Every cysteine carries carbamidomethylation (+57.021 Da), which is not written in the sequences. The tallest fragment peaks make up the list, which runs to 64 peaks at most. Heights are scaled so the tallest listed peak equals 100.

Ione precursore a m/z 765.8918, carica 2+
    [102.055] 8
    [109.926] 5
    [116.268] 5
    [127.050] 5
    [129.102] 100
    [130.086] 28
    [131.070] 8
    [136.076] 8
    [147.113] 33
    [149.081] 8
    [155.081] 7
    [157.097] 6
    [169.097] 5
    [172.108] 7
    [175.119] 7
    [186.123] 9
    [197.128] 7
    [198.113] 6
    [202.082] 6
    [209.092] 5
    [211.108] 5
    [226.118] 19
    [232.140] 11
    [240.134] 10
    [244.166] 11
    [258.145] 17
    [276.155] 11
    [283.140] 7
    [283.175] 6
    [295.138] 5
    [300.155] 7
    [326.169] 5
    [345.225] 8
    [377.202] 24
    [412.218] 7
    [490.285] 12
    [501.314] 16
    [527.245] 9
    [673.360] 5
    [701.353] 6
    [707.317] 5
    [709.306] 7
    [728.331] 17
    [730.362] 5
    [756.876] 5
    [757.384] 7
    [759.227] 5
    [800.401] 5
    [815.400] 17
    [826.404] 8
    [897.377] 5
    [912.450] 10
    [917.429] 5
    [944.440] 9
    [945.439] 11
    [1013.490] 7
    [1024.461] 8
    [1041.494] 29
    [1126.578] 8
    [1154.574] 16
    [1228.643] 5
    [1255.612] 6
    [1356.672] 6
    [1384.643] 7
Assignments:
147.113	y1 +K
276.155	y2 +E
377.202	y3 +T
490.285	y4 +L
728.331	b6
912.450	b8 +AL
1041.494	b9 +E
1154.574	b10 +L
1255.612	b11 +T
129.102	y1-18
130.086	y1-17
258.145	y2-18
1024.461	b9-17
172.108	a2
1126.578	a10
756.876	prec-18^2+
757.384	prec-17^2+
300.155	int DAL
102.055	imm(E)
Putative peptide: QAQREDALELTEK
Estimated confidence: almost certain
Calculated mass: 1529.7686 Da
Bonds covered: 6 of 12
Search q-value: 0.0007
Order taken from the database: Q1-D6, A7-L8

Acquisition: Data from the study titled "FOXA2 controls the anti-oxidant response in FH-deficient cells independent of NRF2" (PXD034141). Sample source (organism): Mus musculus. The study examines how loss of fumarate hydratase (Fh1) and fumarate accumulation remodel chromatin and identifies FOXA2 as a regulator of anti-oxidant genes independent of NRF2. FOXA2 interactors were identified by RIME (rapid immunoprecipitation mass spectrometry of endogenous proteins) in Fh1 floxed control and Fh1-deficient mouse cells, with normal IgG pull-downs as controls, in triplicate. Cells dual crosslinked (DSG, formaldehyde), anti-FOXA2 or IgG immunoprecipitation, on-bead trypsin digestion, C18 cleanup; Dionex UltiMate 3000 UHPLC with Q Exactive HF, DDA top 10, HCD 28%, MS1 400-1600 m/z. Conditions of this sample: strain: Fh1-/- clone 1 cell line; material: cells; genotype: Fh1 knockout; time: 48 hours culture; extract: RIME immunoprecipitation, on-bead tryptic digest. Peptides were generated by digestion with trypsin. Mass spectrometer: Q Exactive HF. Fragmentation method: HCD.